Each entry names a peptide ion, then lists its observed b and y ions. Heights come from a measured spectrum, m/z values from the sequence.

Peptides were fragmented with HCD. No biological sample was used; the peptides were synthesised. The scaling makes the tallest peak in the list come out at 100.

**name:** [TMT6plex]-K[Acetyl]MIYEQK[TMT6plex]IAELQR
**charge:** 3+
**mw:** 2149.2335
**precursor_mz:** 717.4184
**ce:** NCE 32
(175.119,100) "y1"
(303.178,9) "y2"
(322.704,4) "b3 2+"
(400.276,64) "b1"
(404.235,5) "b4 2+"
(416.262,55) "y3"
(468.757,4) "b5 2+"
(531.316,29) "b2"
(543.845,8) "y7 2+"
(545.304,8) "y4"
(607.875,38) "y8 2+"
(616.341,21) "y5"
(644.400,27) "b3"
(672.396,7) "y9 2+"
(711.415,30) "b7 2+"
(729.425,16) "y6"
(753.927,13) "y10 2+"
(767.957,11) "b8 2+"
(803.476,14) "b9 2+"
(807.464,10) "b4"
(810.470,9) "y11 2+"
(867.997,16) "b10 2+"
(875.990,7) "y12 2+"
(924.539,6) "b11 2+"
(936.506,12) "b5"
(988.568,10) "b12 2+"

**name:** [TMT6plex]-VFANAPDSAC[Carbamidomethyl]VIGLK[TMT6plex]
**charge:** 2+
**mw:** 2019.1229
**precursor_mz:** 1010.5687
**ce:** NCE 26
(329.239,43) "b1"
(376.276,40) "y1"
(476.307,23) "b2"
(489.360,8) "y2"
(546.381,63) "y3"
(547.344,30) "b3"
(644.860,5) "y10 2+"
(659.465,19) "y4"
(661.387,32) "b4"
(732.424,100) "b5"
(758.534,5) "y5"
(846.453,11) "y14 2+"
(918.564,12) "y6"
(944.504,51) "b7"
(989.602,5) "y7"
(1031.536,5) "b8"
(1076.634,43) "y8"
(1102.573,8) "b9"
(1262.604,2) "b10"
(1288.713,66) "y10"
(1359.750,15) "y11"
(1361.672,10) "b11"
(1473.793,19) "y12"
(1474.756,26) "b12"
(1531.778,6) "b13"
(1544.830,11) "y13"
(1644.862,14) "b14"
(1691.899,20) "y14"

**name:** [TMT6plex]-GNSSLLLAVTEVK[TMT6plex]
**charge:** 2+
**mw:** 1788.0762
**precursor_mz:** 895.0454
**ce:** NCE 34
(287.192,14) "b1"
(376.276,100) "y1"
(401.235,25) "b2"
(475.344,57) "y2"
(488.267,18) "b3"
(575.299,31) "b4"
(604.387,23) "y3"
(688.383,51) "b5"
(705.434,53) "y4"
(801.467,69) "b6"
(804.503,32) "y5"
(875.540,51) "y6"
(914.551,52) "b7"
(985.588,41) "b8"
(988.624,29) "y7"
(1084.656,25) "b9"
(1101.708,17) "y8"
(1185.704,8) "b10"
(1214.792,7) "y9"
(1301.824,5) "y10"
(1314.747,11) "b11"
(1388.856,4) "y11"
(1413.815,8) "b12"
(1502.899,2) "y12"

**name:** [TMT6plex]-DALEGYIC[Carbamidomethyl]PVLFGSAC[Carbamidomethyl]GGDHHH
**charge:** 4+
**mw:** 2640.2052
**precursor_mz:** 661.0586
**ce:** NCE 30
(156.077,21) "y1"
(293.136,4) "y2"
(345.197,3) "b1"
(410.151,2) "y7 2+"
(416.234,7) "b2"
(430.195,10) "y3"
(445.670,2) "y8 2+"
(489.186,3) "y9 2+"
(497.558,9) "y14 3+"
(517.696,7) "y10 2+"
(529.318,16) "b3"
(545.221,2) "y4"
(550.901,14) "y15 3+"
(591.231,12) "y11 2+"
(647.773,27) "y12 2+"
(658.361,20) "b4"
(659.264,5) "y6"
(697.307,10) "y13 2+"
(715.382,73) "b5"
(745.833,100) "y14 2+"
(819.295,7) "y7"
(825.849,41) "y15 2+"
(878.446,77) "b6"
(882.391,11) "y16 2+"
(890.332,4) "y8"
(977.364,6) "y9"
(991.530,35) "b7"
(1034.386,19) "y10"
(1151.560,4) "b8"
(1181.454,20) "y11"
(1294.538,5) "y12"